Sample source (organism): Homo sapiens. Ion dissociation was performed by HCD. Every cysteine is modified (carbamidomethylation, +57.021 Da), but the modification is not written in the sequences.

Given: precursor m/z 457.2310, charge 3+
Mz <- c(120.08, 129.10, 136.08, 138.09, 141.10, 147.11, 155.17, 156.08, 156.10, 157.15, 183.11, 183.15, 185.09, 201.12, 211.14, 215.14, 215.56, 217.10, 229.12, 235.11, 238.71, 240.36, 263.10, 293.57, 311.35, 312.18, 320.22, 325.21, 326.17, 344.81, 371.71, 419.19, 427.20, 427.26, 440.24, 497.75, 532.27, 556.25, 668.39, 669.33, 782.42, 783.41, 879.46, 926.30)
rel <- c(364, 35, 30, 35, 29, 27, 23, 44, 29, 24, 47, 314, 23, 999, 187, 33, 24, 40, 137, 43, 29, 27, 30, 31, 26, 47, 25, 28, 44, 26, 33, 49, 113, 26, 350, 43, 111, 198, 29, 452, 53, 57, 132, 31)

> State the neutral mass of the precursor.
1368.671 Da, obtained as 3 × (m/z − 1.00728).

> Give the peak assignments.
{"y1": 156.08, "y2": 312.18, "y3": 427.20, "y4": 556.25, "y5": 669.33, "y6": 782.42, "y7": 879.46, "y7++": 440.24, "y8++": 497.75, "b2": 229.12, "y5-H2O++": 326.17, "a2": 201.12, "PI-CO internal": 183.15, "PI internal": 211.14, "FD-CO internal": 235.11, "FD internal": 263.10, "imm F": 120.08}

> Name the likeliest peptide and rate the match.
DLFDPIIEDRH (99%)

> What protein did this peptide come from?
Creatine kinase B-type (CKB, P12277), residues 87 to 97.

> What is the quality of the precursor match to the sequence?
Since the calculated m/z is 457.2297, the error works out to +2.8 ppm.